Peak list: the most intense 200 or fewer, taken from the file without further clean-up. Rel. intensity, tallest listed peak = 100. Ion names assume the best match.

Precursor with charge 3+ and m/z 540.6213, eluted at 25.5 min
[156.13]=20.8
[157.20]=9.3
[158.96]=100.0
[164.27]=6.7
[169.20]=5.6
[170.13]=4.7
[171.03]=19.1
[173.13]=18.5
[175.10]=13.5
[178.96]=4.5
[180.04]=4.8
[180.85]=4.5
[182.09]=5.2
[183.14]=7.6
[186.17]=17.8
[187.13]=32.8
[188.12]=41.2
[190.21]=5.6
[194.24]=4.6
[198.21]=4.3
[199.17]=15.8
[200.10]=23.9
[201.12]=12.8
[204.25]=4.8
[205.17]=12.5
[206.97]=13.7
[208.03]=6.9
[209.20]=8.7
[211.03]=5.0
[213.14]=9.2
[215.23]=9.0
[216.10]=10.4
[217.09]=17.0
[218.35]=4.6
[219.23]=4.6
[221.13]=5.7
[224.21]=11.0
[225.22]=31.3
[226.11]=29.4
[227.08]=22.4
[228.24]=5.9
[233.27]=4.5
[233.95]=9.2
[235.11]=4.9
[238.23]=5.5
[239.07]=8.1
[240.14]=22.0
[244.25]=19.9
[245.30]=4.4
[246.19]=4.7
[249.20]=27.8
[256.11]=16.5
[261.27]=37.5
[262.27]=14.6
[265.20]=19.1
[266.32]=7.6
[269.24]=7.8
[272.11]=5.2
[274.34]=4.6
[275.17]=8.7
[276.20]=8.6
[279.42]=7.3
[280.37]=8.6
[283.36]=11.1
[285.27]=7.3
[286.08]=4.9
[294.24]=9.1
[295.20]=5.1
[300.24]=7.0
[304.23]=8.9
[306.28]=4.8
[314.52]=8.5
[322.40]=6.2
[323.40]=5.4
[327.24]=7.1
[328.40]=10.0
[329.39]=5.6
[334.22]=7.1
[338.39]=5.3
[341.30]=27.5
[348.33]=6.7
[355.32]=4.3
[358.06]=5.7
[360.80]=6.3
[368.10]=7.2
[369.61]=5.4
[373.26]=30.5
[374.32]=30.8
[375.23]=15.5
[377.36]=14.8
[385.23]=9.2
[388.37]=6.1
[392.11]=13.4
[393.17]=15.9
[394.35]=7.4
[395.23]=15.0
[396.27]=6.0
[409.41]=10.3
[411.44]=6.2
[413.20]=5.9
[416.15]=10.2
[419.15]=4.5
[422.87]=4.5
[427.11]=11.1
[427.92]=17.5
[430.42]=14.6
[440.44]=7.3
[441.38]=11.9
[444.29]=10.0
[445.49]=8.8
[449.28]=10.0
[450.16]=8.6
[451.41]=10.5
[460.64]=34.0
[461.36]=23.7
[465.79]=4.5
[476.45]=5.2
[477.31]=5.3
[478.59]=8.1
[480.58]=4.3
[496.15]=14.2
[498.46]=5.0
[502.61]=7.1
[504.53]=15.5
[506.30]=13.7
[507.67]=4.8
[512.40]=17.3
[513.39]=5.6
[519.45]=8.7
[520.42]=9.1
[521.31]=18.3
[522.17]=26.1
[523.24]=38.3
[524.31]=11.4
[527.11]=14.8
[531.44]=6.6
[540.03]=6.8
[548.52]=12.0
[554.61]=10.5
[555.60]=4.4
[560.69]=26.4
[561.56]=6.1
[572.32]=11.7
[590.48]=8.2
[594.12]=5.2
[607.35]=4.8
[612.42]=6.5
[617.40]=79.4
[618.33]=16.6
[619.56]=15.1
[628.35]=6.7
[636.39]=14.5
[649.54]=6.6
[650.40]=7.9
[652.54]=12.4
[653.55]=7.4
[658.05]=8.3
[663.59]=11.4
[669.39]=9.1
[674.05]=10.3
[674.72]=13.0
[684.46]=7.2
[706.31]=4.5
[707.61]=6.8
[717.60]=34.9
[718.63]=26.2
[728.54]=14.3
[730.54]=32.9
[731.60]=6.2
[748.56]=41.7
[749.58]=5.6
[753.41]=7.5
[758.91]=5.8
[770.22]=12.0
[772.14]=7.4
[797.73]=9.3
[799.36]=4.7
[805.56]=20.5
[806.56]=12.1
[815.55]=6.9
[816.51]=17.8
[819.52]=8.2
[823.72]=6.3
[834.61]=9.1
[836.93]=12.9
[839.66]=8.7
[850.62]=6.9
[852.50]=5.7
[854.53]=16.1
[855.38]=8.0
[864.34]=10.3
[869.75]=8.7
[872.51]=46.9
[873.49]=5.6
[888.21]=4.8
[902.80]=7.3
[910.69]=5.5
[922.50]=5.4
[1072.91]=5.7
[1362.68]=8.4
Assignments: y2 +GK (204.25) | y3 +G (261.27) | y4 +I (374.32) | y5 +S (461.36) | y7 +GV (617.40) | y9 +PT (815.55) | y10 +G (872.51) | y14²⁺ (674.05) | y15²⁺ +S (717.60) | b2 +SV (187.13) | b3 +S (274.34) | b7 (748.56) | b8 +G (805.56) | y2-H2O (186.17) | y3-NH3 (244.25) | b7-H2O (730.54) | a2 (158.96) | a3 (246.19) | y7 13C (618.33) | b7-H2O 13C (731.60) | b7 13C (749.58) | b8 13C (806.56) | y10 13C (873.49)
Possible identities:
#1 SVSHHSLGPTGVSIGGK - 0.99
PTMs: none; Chemical formula: C69H114N22O23; Monoisotopic mass: 1618.8427 Da; Precursor mass error: -0.4 ppm; Explained intensity: 24%; Cleavages seen: 9 of 16; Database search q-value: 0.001; Source protein: Testis expressed basic protein 1 (Tsbp1, A0A286YCY6); Protein positions: 31-47; Taxon: Mus musculus; Residues the ladder does not order: S1-V2, H4-L7, P9-T10, G11-V12, G16-K17

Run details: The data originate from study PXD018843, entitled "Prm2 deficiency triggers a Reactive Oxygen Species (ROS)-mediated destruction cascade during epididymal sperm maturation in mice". The sample was sourced from Mus musculus. Protein digestion was performed with trypsin. The peptide ions were fragmented by CID; the mass spectrometer was LTQ Orbitrap Elite. Expect fragment mass errors of up to 0.5 m/z.